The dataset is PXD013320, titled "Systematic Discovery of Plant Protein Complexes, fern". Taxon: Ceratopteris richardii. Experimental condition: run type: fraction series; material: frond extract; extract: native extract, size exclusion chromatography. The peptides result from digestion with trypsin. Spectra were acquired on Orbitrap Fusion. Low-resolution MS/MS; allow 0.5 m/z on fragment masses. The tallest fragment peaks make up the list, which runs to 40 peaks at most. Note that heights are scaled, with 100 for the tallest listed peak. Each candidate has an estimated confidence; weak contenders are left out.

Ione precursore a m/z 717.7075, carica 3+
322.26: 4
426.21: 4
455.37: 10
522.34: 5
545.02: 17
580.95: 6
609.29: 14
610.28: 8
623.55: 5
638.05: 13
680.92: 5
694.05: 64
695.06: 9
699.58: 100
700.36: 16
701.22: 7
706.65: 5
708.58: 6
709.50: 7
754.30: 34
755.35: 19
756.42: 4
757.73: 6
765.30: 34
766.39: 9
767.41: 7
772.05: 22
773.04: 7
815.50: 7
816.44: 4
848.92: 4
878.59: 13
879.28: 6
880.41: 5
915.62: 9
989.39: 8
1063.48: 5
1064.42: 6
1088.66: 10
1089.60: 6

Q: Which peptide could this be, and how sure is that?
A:
#1 FHAVPMAPPDPILGVSEAFR: confident, 99%

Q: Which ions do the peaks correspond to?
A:
m/z 322.26: y2
m/z 426.21: b8++
m/z 455.37: b4
m/z 522.34: y4
m/z 545.02: y10++
m/z 580.95: b11++
m/z 609.29: y5
m/z 694.05: b13++
m/z 699.58: y13++
m/z 708.58: y6
m/z 754.30: b7
m/z 755.35: b7 isotope
m/z 765.30: y7
m/z 766.39: y7 isotope
m/z 772.05: b15++
m/z 815.50: b16++
m/z 848.92: y16++
m/z 878.59: y8
m/z 915.62: b18++
m/z 1063.48: b10
m/z 1088.66: y10
m/z 1089.60: y10 isotope

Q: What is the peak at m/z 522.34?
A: m/z 522.34: y4, the last 4 residues (EAFR), charge 1+.

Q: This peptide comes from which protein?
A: Aspartate aminotransferase (KP509_20G012700, A0A8T2SEZ2), residues 60 to 79.

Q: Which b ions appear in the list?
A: b4, b7, b8, b10, b11, b13, b15, b16 and b18.